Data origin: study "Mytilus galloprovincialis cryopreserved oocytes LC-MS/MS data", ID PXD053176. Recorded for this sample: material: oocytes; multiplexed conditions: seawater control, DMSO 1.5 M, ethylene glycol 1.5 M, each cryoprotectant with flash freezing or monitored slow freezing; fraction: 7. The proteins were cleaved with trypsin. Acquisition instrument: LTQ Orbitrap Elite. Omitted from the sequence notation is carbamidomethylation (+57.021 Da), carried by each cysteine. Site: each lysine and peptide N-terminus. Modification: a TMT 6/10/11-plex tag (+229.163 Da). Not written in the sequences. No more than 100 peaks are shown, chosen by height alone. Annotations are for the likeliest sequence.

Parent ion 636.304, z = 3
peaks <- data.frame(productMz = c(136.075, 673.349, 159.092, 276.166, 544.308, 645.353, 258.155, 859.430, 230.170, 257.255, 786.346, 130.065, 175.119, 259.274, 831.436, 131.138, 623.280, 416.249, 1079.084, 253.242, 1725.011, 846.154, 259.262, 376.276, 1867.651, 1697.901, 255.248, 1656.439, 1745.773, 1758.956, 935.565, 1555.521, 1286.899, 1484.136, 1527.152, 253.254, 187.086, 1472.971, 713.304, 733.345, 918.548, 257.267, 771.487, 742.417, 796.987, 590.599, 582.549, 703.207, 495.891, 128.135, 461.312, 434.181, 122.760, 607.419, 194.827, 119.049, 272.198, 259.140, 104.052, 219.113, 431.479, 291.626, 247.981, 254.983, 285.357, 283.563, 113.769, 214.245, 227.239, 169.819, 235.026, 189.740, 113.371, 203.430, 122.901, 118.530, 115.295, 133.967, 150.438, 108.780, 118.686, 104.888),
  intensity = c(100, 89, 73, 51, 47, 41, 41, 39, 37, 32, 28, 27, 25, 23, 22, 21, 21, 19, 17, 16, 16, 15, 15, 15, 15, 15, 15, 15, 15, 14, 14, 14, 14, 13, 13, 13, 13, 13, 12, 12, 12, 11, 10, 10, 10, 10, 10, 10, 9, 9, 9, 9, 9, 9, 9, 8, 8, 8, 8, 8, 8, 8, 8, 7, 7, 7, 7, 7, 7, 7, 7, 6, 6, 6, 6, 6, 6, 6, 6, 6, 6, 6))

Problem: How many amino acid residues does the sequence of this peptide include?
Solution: 12 residues in total.

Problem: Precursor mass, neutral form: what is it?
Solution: 1905.890 Da, from (m/z − 1.00728) × 3.

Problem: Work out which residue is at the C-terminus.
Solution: Arginine, i.e. R.

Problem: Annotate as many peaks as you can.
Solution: immonium M = 104.052 | tag reporter = 128.135 | tag reporter = 131.138 | immonium Y = 136.075 | immonium W = 159.092 | y(1) = 175.119 | tag ion = 230.170 | y(2)-18 = 258.155 | y(2)-17 = 259.140 | y(2) = 276.166 | b(1) = 416.249 | b(2) = 544.308 | y(5) = 623.280 | a(3) = 645.353 | b(3) = 673.349 | y(6) = 786.346 | a(4) = 831.436 | b(4) = 859.430

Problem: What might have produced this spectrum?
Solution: WQEWYVYMTDTR, high

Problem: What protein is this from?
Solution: Uncharacterized protein (MGAL_10B015329, A0A8B6FEK6), residues 92 to 103.